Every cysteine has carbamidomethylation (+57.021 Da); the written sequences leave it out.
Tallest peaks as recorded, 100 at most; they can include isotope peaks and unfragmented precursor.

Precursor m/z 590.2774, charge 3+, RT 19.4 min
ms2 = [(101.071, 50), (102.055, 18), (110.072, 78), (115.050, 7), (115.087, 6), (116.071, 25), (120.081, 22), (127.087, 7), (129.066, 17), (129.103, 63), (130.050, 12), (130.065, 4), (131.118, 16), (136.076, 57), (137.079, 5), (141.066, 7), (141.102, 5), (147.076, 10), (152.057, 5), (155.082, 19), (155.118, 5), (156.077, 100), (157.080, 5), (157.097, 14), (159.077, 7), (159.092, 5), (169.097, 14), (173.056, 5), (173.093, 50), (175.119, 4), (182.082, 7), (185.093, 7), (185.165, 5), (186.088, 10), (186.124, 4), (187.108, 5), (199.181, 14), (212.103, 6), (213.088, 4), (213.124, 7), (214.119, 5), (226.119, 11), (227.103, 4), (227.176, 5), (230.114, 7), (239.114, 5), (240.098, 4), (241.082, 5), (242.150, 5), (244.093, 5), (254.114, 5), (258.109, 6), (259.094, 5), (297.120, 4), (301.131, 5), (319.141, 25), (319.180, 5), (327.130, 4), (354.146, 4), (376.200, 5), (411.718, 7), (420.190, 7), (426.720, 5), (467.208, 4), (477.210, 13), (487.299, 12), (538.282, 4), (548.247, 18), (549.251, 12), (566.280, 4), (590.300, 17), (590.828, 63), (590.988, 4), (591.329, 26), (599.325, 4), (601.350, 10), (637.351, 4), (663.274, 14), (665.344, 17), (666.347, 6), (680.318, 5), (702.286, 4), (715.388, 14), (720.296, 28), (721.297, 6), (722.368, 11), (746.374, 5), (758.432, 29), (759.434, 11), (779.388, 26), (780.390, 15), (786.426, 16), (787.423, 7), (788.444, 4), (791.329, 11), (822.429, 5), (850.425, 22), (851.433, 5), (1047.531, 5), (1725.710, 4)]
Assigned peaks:
y1 +H	156.077
y2 +Y	319.141
y3 +T	420.190
y4 +G	477.210
y5 +A	548.247
y6 +D	663.274
y7 +G	720.296
y8 +A	791.329
b3 +YRM[Oxidation]	467.208
b4 +V	566.280
b5 +V	665.344
b6 +G	722.368
b7 +G	779.388
b8 +A	850.425
y2-18	301.131
y7-18	702.286
b5-64	601.350
b7-64	715.388
b8-64	786.426
a4	538.282
a5	637.351
a8	822.429
internal GGA	186.088
internal AGT-18	212.103
internal VGG	214.119
internal AGT	230.114
internal AGD	244.093
immonium Q	101.071
immonium H	110.072
immonium Y	136.076
immonium Y iso1	137.079
y1 iso1	157.080
y5 iso1	549.251
b5 iso1	666.347
y7 iso1	721.297
b7 iso1	780.390
b8-64 iso1	787.423
b8 iso1	851.433
Candidates:
1. YRM[Oxidation]VVGGAQAGDAGTYH (0.99)
Mods: oxidation on M3; Monoisotopic mass: 1767.7999 Da; Precursor error: +5.9 ppm; Explained intensity: 49%; Bonds covered: 14 of 16; Protein: Immunoglobulin superfamily member 8 (IGSF8, Q969P0); Measured neutral mass: 1767.810 Da

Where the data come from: Source organism: Homo sapiens. The study asks why the celiac disease associated HLA-DQ variants DQ2.5, DQ2.2 and DQ7.5 carry different disease risks by comparing the self-peptides they present. HLA-DQ molecules were affinity purified from nine EBV-transformed B-lymphoblastoid cell lines, three per DQ type, and the bound peptides were eluted. Each cell line had two biological experiments, each run in triplicate by LC-MS/MS, for label-free relative quantification and binding motif analysis. The sample: strain: EBV-transformed B-lymphoblastoid cell line; material: cells; medium: RPMI with 10% fetal calf serum; extract: HLA-DQ bound peptides, anti-DQ affinity purification and acid elution; method: nano-LC C18, Q Exactive data-dependent acquisition, positive mode. Spectra were acquired by HCD fragmentation.